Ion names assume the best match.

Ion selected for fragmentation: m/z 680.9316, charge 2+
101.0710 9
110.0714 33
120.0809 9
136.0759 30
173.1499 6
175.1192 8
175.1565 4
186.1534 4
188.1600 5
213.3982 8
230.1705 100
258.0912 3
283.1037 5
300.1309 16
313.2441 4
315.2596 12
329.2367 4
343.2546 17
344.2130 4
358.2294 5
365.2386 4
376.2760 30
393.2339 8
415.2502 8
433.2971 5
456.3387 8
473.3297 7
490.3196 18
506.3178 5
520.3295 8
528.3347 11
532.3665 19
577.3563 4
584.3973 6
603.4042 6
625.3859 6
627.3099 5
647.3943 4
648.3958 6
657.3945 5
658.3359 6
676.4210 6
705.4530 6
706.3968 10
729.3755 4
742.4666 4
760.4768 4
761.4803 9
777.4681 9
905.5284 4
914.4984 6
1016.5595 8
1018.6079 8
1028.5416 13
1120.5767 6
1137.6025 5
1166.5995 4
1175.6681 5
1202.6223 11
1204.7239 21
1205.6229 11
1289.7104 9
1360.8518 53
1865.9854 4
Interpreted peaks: 376.2760 (y1 +K[TMT6plex]), 520.3295 (y3 +GS), 676.4210 (y5 +GV), 777.4681 (y6 +T), 905.5284 (y7 +Q), 1018.6079 (y8 +L), 343.2546 (b1 +[TMT6plex]-I), 456.3387 (b2 +L), 584.3973 (b3 +Q), 742.4666 (b5 +TG), 315.2596 (a1), 1360.8518 (precursor), 101.0710 (immonium Q), 230.1705 (intact tag)
Likeliest peptide: [TMT6plex]-ILQTGVGSK[TMT6plex] (secure, 98%)
Modified residues: a TMT 6/10/11-plex tag on the N-terminus and a TMT 6/10/11-plex tag on K9 | Elemental formula: C55[13C]8H111N13[15N]2O17 | Calculated mass: 1359.8491 Da | Error: -0.4 ppm | Explained intensity: 40% | Bond coverage: 7 of 8 | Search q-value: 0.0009 | Source protein: Receptor-type tyrosine-protein phosphatase N2 (PTPRN2, Q92932) | Protein positions: 589-597 | Residues the ladder does not order: G7-S8

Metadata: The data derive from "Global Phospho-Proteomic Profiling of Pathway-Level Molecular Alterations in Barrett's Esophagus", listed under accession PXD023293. The sample material stems from Homo sapiens. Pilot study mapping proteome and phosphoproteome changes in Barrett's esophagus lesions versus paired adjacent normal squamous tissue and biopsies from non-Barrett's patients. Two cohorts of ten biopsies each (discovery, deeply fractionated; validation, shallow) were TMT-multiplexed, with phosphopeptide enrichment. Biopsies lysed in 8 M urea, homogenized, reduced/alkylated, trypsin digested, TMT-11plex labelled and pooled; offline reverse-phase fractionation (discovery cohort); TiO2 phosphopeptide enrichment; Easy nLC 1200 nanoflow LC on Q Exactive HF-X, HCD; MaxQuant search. The sample: material: esophageal biopsy; multiplexed: Barrett's esophagus, paired adjacent normal and non-Barrett's control biopsies. Digestion enzyme: trypsin. Instrument: Q Exactive HF-X. Processing: isotope clusters collapsed and converted to charge 1; other peaks left as measured.